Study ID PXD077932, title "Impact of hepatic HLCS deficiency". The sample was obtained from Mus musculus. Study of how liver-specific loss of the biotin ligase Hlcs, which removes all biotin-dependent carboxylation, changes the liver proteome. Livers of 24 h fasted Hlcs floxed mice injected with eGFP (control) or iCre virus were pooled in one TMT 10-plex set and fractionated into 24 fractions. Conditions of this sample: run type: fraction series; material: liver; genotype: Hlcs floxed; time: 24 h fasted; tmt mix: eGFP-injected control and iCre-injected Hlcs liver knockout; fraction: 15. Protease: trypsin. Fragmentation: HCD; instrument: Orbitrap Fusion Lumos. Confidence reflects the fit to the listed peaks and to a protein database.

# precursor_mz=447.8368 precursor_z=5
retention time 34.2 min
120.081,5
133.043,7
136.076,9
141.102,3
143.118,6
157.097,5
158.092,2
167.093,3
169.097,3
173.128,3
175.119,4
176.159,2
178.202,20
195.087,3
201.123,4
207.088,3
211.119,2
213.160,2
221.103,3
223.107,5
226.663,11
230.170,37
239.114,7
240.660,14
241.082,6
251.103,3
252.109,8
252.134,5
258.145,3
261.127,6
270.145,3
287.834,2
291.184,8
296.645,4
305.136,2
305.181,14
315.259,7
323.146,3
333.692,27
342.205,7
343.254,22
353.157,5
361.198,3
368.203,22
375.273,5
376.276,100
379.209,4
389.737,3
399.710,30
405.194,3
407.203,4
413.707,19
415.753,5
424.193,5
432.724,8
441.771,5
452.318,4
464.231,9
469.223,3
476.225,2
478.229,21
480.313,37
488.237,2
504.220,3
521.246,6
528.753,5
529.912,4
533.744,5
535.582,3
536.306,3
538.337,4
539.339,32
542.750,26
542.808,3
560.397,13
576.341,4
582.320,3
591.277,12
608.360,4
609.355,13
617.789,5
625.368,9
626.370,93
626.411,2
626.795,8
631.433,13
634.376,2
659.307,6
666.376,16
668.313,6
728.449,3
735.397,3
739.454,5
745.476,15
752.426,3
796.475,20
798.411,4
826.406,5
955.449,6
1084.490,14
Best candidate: [TMT6plex]-IHEGC[Carbamidomethyl]EEPATHNALAK[TMT6plex]
Certainty: 99%
Mods: a TMT 6/10/11-plex tag on the N-terminus, carbamidomethylation on C5 and a TMT 6/10/11-plex tag on K16 | Formula: C90[13C]8H157N25[15N]2O30S | Monoisotopic mass: 2234.1519 Da | Intensity explained: 56% | Bonds covered: 14 of 15 | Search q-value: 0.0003
Matched peaks:
376.276,y1
560.397,y3
631.433,y4
745.476,y5
441.771,y6++
576.341,y9++
343.254,b1
480.313,b2
240.660,b2++
609.355,b3
305.181,b3++
666.376,b4
333.692,b4++
826.406,b5
413.707,b5++
955.449,b6
478.229,b6++
1084.490,b7
542.750,b7++
591.277,b8++
626.795,b9++
535.582,b12+++
728.449,y5-NH3
469.223,b6-H2O++
533.744,b7-H2O++
617.789,b9-H2O++
668.313,b10-H2O++
315.259,a1
452.318,a2
798.411,a5
141.102,int PA-CO
169.097,int PA
211.119,int TH-CO
221.103,int TH-H2O
239.114,int TH
252.109,int HN
252.134,int PAT-H2O
270.145,int PAT
323.146,int HNA
353.157,int THN
407.203,int PATH
424.193,int ATHN
521.246,int PATHN
133.043,immonium C(cam)
230.170,cleaved tag